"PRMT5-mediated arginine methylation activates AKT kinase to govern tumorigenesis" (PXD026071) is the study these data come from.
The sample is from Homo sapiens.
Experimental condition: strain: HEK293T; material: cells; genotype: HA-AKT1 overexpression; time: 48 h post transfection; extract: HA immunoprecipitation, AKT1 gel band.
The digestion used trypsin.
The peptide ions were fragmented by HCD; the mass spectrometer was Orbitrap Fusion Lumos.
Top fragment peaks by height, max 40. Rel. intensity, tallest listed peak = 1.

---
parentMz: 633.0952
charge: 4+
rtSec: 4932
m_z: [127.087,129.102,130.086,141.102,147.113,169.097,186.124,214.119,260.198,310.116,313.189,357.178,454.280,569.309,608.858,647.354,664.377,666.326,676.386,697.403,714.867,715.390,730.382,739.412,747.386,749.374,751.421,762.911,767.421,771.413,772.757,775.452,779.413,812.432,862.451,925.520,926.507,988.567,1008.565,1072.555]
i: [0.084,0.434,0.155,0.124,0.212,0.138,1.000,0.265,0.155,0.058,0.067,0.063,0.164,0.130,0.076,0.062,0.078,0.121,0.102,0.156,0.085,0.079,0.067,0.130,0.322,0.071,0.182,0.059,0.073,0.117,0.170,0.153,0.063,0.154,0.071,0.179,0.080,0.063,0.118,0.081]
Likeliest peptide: NVVYRDLKLENLM[+15.9949]LDKDGHIK
Probability: 0.99
Next best: none in contention
Matched intensity: 70% | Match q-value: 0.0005 | Protein match: RAC-alpha serine/threonine-protein kinase (AKT1, P31749) | Order not shown by the fragments: N1-V2, Y4-D6, L7-K8, E10-L12, G18-H19
Identified fragments:
  129.102 y1-H2O
  130.086 y1-NH3
  147.113 y1
  186.124 a2
  214.119 b2
  260.198 y2
  310.116 int. DGH
  313.189 b3
  357.178 int. LEN
  454.280 y4
  569.309 y5
  697.403 y6
  714.867 y12++
  739.412 y13-CH4SO++
  747.386 b6
  771.413 y13++
  772.757 y19+++
  812.432 y7
  925.520 y8
  988.567 b8
  1072.555 y9